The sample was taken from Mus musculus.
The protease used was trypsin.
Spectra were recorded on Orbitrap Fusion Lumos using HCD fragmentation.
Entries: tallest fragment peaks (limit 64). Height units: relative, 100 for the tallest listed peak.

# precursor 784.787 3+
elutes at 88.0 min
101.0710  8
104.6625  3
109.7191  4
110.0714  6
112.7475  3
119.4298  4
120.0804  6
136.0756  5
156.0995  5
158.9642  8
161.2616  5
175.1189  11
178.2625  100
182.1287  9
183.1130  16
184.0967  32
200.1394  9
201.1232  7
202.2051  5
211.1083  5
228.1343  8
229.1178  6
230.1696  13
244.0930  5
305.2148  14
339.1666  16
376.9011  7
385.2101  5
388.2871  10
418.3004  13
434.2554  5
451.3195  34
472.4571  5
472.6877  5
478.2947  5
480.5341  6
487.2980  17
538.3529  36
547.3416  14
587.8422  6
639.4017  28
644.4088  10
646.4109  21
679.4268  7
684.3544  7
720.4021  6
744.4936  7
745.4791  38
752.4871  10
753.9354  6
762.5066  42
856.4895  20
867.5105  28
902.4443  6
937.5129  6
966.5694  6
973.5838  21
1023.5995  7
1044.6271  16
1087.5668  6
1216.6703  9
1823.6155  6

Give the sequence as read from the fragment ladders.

Taking the precursor at m/z 784.787 with its charge of 3+, we get a neutral mass of 2351.339 Da.

y ladder as read from the C-terminus, with water plus a proton (19.018) as the base:
y1 451.3195: +432.3017 = K(+304.21)
y2 538.3529: +87.0334 = S
y3 639.4017: +101.0488 = T
y4 752.4871: +113.0854 = L/I
y5 867.5105: +115.0234 = D
y6 966.5694: +99.0589 = V
y7 1023.5995: +57.0301 = G
From the final y ion to the whole peptide (MH+): 1328.75 = a stretch that the mass alone does not identify

b-ion series, N-terminus onward, starting at 1.007 (a proton):
b1 418.3004: +417.2931 = L/I with the terminal +304.21
b2 547.3416: +129.0412 = E
b3 646.4109: +99.0693 = V
b4 745.4791: +99.0682 = V
b? 973.5838: +228.1047 = perhaps D + L/I, or E + V, or M + P, or N + N (order unknown)
b? 1044.6271: +71.0433 = A
b? 1216.6703: +172.0432 = perhaps D + G (order unknown)

b 1216.6703 plus y 1023.5995 differs from the neutral mass plus two protons by 113.08 = L/I

From these steps alone: (+304.21)-LEVV(228.1047 Da)A(172.0432 Da)LGVDLTSK(+304.21). Any L could be I.

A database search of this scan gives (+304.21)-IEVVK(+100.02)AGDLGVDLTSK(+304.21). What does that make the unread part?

- K(+100.02): calculated 228.111, observed 228.1047
- GD: calculated 172.048, observed 172.0432
Its calculated mass is 2351.344 Da, and the precursor gives 2351.339.

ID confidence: 0.90
Peak annotations: 244.09 is int(AGD), 305.21 is intact tag, 385.21 is int(DLGV), 418.30 is b1, 434.26 is y5++, 451.32 is y1, 478.29 is b5-H2O++, 487.30 is b5++, 538.35 is y2, 547.34 is b2, 639.40 is y3, 646.41 is b3, 745.48 is b4, 752.49 is y4, 867.51 is y5, 966.57 is y6, 973.58 is b5, 1023.60 is y7, 1044.63 is b6, 1216.67 is b8